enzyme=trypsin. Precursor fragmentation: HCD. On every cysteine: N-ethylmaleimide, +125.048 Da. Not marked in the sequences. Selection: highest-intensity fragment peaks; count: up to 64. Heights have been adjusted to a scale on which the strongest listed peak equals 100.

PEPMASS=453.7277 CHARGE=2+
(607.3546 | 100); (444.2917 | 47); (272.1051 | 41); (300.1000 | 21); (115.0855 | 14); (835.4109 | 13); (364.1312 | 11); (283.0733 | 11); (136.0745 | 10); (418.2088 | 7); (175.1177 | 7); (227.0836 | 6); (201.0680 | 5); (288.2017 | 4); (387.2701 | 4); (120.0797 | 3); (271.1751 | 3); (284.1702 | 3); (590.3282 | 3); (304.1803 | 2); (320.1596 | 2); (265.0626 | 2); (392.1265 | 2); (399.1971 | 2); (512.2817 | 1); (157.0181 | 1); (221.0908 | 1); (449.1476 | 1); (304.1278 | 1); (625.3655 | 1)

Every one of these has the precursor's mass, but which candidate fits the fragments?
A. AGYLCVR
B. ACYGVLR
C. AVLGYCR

Result: B, ACYGVLR. Matched b and y ions: 3 for A, 9 for B and 3 for C.

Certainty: 0.99
Interpreted peaks: 175.12: y1 | 288.20: y2 | 387.27: y3 | 444.29: y4 | 607.35: y5 | 304.18: y5²⁺ | 835.41: y6 | 418.21: y6²⁺ | 300.10: b2 | 271.18: y2-NH3 | 590.33: y5-NH3 | 272.11: a2 | 221.09: int. YG | 320.16: int. YGV | 364.13: int. CY-CO | 392.13: int. CY | 449.15: int. CYG | 136.07: Imm-Y